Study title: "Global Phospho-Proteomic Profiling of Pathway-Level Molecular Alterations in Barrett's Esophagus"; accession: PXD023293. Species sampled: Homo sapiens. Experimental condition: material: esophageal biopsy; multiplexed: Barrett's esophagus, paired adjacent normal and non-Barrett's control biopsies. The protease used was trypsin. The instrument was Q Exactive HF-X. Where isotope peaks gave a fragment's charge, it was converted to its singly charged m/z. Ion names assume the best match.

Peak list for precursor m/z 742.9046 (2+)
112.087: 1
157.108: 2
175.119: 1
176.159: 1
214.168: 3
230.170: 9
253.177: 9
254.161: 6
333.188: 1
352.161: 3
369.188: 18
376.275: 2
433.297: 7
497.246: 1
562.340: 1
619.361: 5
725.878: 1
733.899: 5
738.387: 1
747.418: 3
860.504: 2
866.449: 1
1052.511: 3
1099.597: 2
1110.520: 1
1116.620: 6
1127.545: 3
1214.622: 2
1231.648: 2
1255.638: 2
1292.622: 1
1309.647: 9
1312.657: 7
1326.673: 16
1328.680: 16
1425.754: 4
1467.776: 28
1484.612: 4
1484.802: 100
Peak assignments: y1+ +K[TMT6plex] = 376.275; y2+ +G = 433.297; y3+ +E = 562.340; y4+ +G = 619.361; y5+ +Q = 747.418; y6+ +L = 860.504; y8+ +QQ = 1116.620; y9+ +D = 1231.648; b2+ +RP = 254.161; b3+ +D = 369.188; b4+ +Q = 497.246; b6+ +QL = 738.387; b7+ +Q = 866.449; b9+ +GE = 1052.511; y8-NH3+ = 1099.597; y9-NH3+ = 1214.622; b3-NH3+ = 352.161; prec-H2O++ = 733.899; prec+ = 1484.802; imm. R-NH3 = 112.087; intact tag = 230.170
Interpretation: RPDQQLQGEGK[TMT6plex] (99%)
Monoisotopic mass: 1483.7946 Da
Bonds covered: 9 of 10
From protein: SERPINE1 mRNA-binding protein 1 (SERBP1, Q8NC51)
Residues: 112-122
Protein's organism: Homo sapiens
Residues whose order the peaks leave open: R1-P2